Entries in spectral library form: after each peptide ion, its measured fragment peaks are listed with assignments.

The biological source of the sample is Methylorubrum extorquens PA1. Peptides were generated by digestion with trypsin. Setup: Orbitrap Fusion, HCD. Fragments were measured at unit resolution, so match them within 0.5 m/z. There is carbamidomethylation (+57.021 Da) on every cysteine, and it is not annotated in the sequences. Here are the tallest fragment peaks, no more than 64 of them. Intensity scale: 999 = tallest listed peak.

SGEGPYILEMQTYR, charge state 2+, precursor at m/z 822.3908
127.1(64) (b2-H2O)
136.1(71) (Imm-Y)
155.1(60)
175.1(126) (y1)
187.1(115)
204.1(85)
233.1(111)
261.1(200)
272.2(67)
290.1(57)
317.9(179)
326.9(56)
331.0(68)
338.1(110)
339.3(71)
343.3(59)
381.0(86)
403.2(70)
431.3(108)
436.4(59)
439.1(125)
452.4(82)
453.3(63)
471.2(126) (y7^2)
472.2(72)
515.3(67)
550.4(136) (y4-NH3)
551.3(91)
567.3(108) (y4)
568.3(165)
569.3(151)
573.3(131) (b6-H2O)
591.5(92) (b6)
592.5(76)
596.7(70)
604.8(101)
613.2(65)
622.4(83)
639.2(168)
640.2(314)
657.6(340) (y10^2)
659.4(68)
676.4(63) (a7)
685.9(137) (y11^2)
698.5(393) (y5)
699.3(79) (y5 M+1)
704.4(140) (b7)
723.2(165)
758.5(57)
783.5(75)
787.4(58)
799.9(72)
814.2(143)
827.5(265) (y6)
828.5(209)
927.6(186)
931.2(57)
940.5(999) (y7)
941.5(272) (y7 M+1)
1040.7(65)
1053.6(119) (y8)
1216.8(159) (y9)
1370.8(152) (y11)
1371.9(68) (y11 M+1)
Confidence: high, 99%